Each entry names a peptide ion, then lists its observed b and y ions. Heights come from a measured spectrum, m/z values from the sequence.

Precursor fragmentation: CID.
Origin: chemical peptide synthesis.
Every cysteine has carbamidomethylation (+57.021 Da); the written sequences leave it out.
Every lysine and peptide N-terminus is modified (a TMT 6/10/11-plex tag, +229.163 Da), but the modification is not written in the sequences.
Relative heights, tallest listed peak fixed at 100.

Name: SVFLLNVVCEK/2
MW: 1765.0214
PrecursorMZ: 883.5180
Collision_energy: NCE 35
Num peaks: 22
317.202 20 b_1
376.276 34 y_1
416.271 34 b_2
489.268 3 y_6²⁺
505.318 14 y_2
563.339 68 b_3
665.349 59 y_3
675.886 8 y_9²⁺
676.423 94 b_4
764.417 84 y_4
789.507 68 b_5
863.486 35 y_5
903.550 51 b_6
977.529 100 y_6
1002.619 61 b_7
1090.613 69 y_7
1101.687 37 b_8
1203.697 39 y_8
1261.718 9 b_9
1350.765 40 y_9
1390.760 15 b_10
1449.834 13 y_10

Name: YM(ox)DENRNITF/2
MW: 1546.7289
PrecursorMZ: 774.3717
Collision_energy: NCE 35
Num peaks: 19
267.134 3 y_2
393.234 12 b_1
494.261 1 y_4
504.741 3 y_8²⁺
527.745 10 b_6²⁺
540.269 3 b_2
578.259 2 y_9²⁺
584.766 14 b_7²⁺
641.308 28 b_8²⁺
650.362 11 y_5
655.296 63 b_3
691.832 45 b_9²⁺
764.405 38 y_6
784.339 15 b_4
893.448 100 y_7
898.381 4 b_5
1008.474 6 y_8
1155.510 5 y_9
1281.609 2 b_8

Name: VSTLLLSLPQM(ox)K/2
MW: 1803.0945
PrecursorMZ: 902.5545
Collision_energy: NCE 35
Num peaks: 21
329.239 7 b_1
376.276 7 y_1
416.271 6 b_2
517.318 14 b_3
523.311 2 y_2
630.402 41 b_4
651.370 1 y_3
743.486 75 b_5
748.422 100 y_4
856.570 93 b_6
861.507 49 y_5
943.603 52 b_7
948.539 52 y_6
1056.687 19 b_8
1061.623 31 y_7
1174.707 20 y_8
1281.798 2 b_10
1287.791 7 y_9
1388.839 4 y_10
1428.833 1 b_11
1475.870 12 y_11

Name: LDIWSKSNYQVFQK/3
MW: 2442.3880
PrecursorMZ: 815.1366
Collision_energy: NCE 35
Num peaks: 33
252.671 1 y_2²⁺
343.254 23 b_1
376.276 31 y_1
439.768 2 y_5²⁺
458.281 65 b_2
504.334 13 y_2
521.300 2 y_6²⁺
571.365 18 b_3
601.371 20 b_6²⁺
644.887 11 b_7²⁺
651.403 58 y_3
701.908 26 b_8²⁺
750.471 53 y_4
757.445 21 b_4
783.440 100 b_9²⁺
800.467 26 y_9²⁺
843.983 19 y_10²⁺
844.477 16 b_5
847.469 55 b_10²⁺
878.530 15 y_5
897.004 73 b_11²⁺
937.022 48 y_11²⁺
970.538 11 b_12²⁺
993.564 90 y_12²⁺
1034.567 21 b_13²⁺
1041.593 19 y_6
1051.078 50 y_13²⁺
1155.636 10 y_7
1242.668 7 y_8
1288.767 2 b_7
1565.873 1 b_9
1599.926 2 y_9
1693.931 1 b_10

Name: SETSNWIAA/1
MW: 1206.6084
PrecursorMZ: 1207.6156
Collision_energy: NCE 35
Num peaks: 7
446.245 4 b_2
547.292 4 b_3
634.325 5 b_4
748.367 24 b_5
934.447 73 b_6
1047.531 100 b_7
1118.568 63 b_8